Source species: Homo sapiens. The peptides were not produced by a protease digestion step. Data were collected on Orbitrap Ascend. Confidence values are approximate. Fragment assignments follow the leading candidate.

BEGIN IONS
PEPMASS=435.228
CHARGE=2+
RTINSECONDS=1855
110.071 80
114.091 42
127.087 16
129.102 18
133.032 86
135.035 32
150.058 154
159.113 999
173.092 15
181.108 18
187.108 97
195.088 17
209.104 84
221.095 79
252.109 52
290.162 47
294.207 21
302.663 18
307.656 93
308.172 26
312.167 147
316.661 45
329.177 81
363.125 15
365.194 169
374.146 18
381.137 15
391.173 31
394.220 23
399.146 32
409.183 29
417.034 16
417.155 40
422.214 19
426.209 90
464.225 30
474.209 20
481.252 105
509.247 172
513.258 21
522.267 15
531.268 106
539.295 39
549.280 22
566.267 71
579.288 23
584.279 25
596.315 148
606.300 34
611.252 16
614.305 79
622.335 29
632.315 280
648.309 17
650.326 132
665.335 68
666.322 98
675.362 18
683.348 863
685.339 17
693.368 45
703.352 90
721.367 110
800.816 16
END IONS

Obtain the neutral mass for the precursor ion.
868.441 Da, i.e. (m/z − 1.00728) × 2.

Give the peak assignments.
{"312.167": "y(3)", "426.209": "y(4)", "539.295": "y(5)", "596.315": "y(6)", "683.348": "y(7)", "187.108": "b(2)", "409.183": "y(4)-NH3", "522.267": "y(5)-NH3", "579.288": "y(6)-NH3", "665.335": "y(7)-H2O", "666.322": "y(7)-NH3", "159.113": "a(2)", "195.088": "internal HG", "252.109": "internal NH", "422.214": "internal GINH", "110.071": "imm(H)"}

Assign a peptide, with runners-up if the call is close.
SVSGINHGV, 0.99
Likely co-fragmented peptide: HAVGPSTAM (2+), giving y(1) 150.058, b(2) 209.104, y(2) 221.095, b(3) 308.172, b(4) 365.194, b(6) 549.280, b(7) 650.326, b(8) 721.367